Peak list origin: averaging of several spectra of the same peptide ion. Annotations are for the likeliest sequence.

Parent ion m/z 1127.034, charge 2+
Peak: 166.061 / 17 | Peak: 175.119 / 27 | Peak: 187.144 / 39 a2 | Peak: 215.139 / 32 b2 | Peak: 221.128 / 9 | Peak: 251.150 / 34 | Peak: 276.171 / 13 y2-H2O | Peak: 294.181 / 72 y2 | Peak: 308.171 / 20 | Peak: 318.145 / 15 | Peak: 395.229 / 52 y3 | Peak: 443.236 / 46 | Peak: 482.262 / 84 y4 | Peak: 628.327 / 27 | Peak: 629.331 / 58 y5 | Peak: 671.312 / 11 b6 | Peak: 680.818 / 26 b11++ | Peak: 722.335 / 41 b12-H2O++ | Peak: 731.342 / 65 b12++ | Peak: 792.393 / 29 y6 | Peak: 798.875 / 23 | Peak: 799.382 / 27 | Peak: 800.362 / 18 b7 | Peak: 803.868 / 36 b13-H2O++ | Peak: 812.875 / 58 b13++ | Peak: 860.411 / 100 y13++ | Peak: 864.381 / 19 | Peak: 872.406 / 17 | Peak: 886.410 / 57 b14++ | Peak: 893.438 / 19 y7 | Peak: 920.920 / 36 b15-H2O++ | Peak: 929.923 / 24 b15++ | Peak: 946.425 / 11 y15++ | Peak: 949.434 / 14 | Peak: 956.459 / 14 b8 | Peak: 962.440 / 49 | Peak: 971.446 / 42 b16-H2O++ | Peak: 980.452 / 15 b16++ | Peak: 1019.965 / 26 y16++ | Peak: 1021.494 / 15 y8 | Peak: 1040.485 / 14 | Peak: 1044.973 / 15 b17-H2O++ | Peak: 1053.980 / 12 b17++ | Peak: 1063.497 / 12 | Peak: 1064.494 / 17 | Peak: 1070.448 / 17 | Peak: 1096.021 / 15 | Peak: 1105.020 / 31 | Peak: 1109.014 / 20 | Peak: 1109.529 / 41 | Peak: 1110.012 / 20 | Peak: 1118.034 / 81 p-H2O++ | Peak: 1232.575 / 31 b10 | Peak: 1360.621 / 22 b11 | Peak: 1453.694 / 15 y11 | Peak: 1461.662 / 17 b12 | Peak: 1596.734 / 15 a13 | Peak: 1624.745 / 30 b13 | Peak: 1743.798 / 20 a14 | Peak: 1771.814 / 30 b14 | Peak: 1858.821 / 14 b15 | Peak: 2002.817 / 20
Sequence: TLFGDHERFEQTYFSTFK - very strong, 99%
Modifications: none
Monoisotopic mass: 2252.0538 Da
Share of listed intensity explained: 70%
Taxon: Escherichia coli
Order not fixed by the main ion series: T1-L2, G4-D5, F9-E10

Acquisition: The sample was sourced from Escherichia coli. Fragmentation technique: HCD.